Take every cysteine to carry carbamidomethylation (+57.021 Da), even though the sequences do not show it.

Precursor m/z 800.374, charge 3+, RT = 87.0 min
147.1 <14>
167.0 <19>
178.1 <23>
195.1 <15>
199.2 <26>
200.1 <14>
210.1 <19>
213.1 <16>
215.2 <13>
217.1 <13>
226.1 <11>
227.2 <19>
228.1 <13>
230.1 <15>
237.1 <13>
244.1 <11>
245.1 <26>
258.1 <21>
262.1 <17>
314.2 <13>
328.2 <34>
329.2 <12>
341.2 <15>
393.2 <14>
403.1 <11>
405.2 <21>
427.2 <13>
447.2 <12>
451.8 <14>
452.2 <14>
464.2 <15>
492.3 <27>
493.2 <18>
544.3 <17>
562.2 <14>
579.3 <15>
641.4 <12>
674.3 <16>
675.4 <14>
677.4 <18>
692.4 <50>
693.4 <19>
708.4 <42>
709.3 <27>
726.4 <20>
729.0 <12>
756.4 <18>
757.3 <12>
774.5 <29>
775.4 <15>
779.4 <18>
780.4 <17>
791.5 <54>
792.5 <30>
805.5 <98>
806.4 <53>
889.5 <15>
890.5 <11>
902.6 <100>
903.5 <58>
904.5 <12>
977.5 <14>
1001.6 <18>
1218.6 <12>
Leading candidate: PCFSSLVVDETYVPPPFSDDK 99%
Theoretical neutral mass: 2398.1039 Da; Explained intensity: 48%; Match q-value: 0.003; Neutral mass: 2398.100 Da
Explained peaks:
147.1 <14> y1
167.0 <19> ?
178.1 <23> ?
195.1 <15> ?
199.2 <26> ?
200.1 <14> ?
210.1 <19> ?
213.1 <16> ?
215.2 <13> ?
217.1 <13> ?
226.1 <11> ?
227.2 <19> ?
228.1 <13> ?
230.1 <15> ?
237.1 <13> ?
244.1 <11> ?
245.1 <26> ?
258.1 <21> b2
262.1 <17> y2
314.2 <13> ?
328.2 <34> ?
329.2 <12> ?
341.2 <15> ?
393.2 <14> ?
403.1 <11> ?
405.2 <21> b3
427.2 <13> ?
447.2 <12> ?
451.8 <14> y8^2+
452.2 <14> ?
464.2 <15> y4
492.3 <27> b4
493.2 <18> ?
544.3 <17> ?
562.2 <14> ?
579.3 <15> b5
641.4 <12> ?
674.3 <16> ?
675.4 <14> ?
677.4 <18> ?
692.4 <50> b6
693.4 <19> b6 13C
708.4 <42> y6
709.3 <27> ?
726.4 <20> ?
729.0 <12> ?
756.4 <18> ?
757.3 <12> ?
774.5 <29> ?
775.4 <15> ?
779.4 <18> ?
780.4 <17> ?
791.5 <54> b7
792.5 <30> b7 13C
805.5 <98> y7
806.4 <53> y7 13C
889.5 <15> ?
890.5 <11> ?
902.6 <100> y8
903.5 <58> y8 13C
904.5 <12> ?
977.5 <14> a9
1001.6 <18> y9
1218.6 <12> ?

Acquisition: Proteins were digested with trypsin. Fragmentation used: HCD. Fragment tolerance: 0.5 m/z.